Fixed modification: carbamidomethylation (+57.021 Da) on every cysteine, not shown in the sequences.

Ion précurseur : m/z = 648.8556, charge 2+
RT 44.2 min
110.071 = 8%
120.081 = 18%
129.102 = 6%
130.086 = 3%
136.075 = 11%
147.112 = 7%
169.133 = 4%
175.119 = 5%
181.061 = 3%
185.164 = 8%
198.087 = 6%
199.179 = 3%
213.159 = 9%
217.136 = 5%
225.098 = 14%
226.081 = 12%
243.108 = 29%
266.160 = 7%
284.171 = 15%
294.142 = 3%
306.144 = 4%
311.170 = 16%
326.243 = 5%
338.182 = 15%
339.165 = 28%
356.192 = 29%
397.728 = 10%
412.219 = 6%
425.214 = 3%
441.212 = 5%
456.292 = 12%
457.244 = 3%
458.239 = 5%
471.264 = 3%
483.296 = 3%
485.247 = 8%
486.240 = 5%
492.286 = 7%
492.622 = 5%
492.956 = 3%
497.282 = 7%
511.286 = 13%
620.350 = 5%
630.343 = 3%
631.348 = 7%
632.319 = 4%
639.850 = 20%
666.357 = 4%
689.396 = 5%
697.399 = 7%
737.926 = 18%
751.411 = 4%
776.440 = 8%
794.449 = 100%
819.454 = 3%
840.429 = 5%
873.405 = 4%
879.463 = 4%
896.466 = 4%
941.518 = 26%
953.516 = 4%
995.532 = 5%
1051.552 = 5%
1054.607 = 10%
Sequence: QNLFPSINVHK - confident
Mods: none | Monoisotopic mass: 1295.6986 Da | Bonds covered: 7 of 10 | Species: Homo sapiens | Precursor neutral mass: 1295.697 Da | Residues the ladder does not order: Q1-N2, S6-I7, N8-V9
Ion assignments: imm(H) (110.07) | imm(F) (120.08) | y1-H2O+ (129.10) | y1-NH3+ (130.09) | y1+ (147.11) | b2-H2O+ (225.10) | b2-NH3+ (226.08) | b2+ (243.11) | y2-H2O+ (266.16) | y2+ (284.17) | b3-H2O+ (338.18) | b3-NH3+ (339.17) | b3+ (356.19) | y7++ (397.73) | int PSIN (412.22) | y8++ (471.26) | b4-H2O+ (485.25) | y4+ (497.28) | int PSINV (511.29) | prec-H2O++ (639.85) | y6+ (697.40) | y7-H2O+ (776.44) | y7+ (794.45) | b8-H2O+ (896.47) | y8+ (941.52) | b9-H2O+ (995.53) | y9+ (1054.61)

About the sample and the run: Sample species: Homo sapiens. The spectra were recorded with HCD fragmentation.